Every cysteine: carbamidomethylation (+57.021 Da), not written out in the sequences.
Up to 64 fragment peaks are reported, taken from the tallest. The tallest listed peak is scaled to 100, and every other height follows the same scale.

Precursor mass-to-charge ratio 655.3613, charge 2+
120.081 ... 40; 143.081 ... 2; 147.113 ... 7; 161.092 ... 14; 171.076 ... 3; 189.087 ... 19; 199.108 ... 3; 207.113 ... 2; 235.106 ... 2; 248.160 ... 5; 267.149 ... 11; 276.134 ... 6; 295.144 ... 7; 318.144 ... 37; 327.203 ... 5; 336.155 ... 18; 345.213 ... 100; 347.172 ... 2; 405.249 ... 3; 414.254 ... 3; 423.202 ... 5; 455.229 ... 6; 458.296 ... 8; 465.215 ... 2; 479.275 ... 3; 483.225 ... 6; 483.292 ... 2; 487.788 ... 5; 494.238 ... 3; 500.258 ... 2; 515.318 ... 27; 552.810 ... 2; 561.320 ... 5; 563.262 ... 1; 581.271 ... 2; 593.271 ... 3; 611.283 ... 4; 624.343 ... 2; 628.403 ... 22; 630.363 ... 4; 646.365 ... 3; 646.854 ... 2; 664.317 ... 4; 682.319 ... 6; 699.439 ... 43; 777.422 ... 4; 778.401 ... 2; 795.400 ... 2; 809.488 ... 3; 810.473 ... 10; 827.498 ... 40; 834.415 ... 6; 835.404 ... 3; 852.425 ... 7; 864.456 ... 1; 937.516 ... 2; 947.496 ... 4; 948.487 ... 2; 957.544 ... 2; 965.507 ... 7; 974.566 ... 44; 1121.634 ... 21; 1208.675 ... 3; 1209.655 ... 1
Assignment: TSFFQALGIPTK - 0.99
Modified residues: none
Formula: C62H96N14O17
Error: +0.2 ppm
Matched intensity: 95%
Bond coverage: 11 of 11
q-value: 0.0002
Protein's organism: Schizosaccharomyces pombe
Measured neutral mass: 1308.708 Da
Order taken from the database: none
Peaks accounted for:
147.113: y1
248.160: y2
345.213: y3
458.296: y4
515.318: y5
628.403: y6
699.439: y7
827.498: y8
414.254: y8 2+
974.566: y9
487.788: y9 2+
1121.634: y10
561.320: y10 2+
1208.675: y11
189.087: b2
336.155: b3
483.225: b4
611.283: b5
682.319: b6
795.400: b7
852.425: b8
965.507: b9
327.203: y3-H2O
809.488: y8-H2O
810.473: y8-NH3
405.249: y8-H2O 2+
957.544: y9-NH3
479.275: y9-NH3 2+
552.810: y10-NH3 2+
171.076: b2-H2O
318.144: b3-H2O
465.215: b4-H2O
593.271: b5-H2O
834.415: b8-H2O
835.404: b8-NH3
947.496: b9-H2O
948.487: b9-NH3
161.092: a2
455.229: a4
937.516: a9
199.108: int. PT
207.113: int. SF-CO
235.106: int. SF
267.149: int. FF-CO
276.134: int. FQ
295.144: int. FF
347.172: int. FQA
423.202: int. FFQ
494.238: int. FFQA
120.081: imm F

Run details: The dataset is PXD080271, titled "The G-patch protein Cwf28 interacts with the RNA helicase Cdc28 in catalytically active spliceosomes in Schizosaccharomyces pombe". This one is from Schizosaccharomyces pombe. The study asks which proteins associate with the essential fission yeast G-patch protein Cwf28, to place it within the spliceosome. Native Cwf28-containing complexes were isolated by tandem affinity purification from a TAP-tagged strain and identified by LC-MS/MS. Two biological replicates were each measured in technical duplicate, with no control pulldown. Conditions of this sample: strain: h- cwf28-TAP::KanMX4; genotype: Cwf28 C-terminally TAP-tagged; material: tandem affinity purification eluate from cells; treatment: bait: Cwf28-TAP; medium: YE + 5S, 32 °C; extract: tandem affinity purification, tryptic digest. The proteins had been digested by trypsin. The spectra come from LTQ Orbitrap Elite, and fragmentation was by HCD.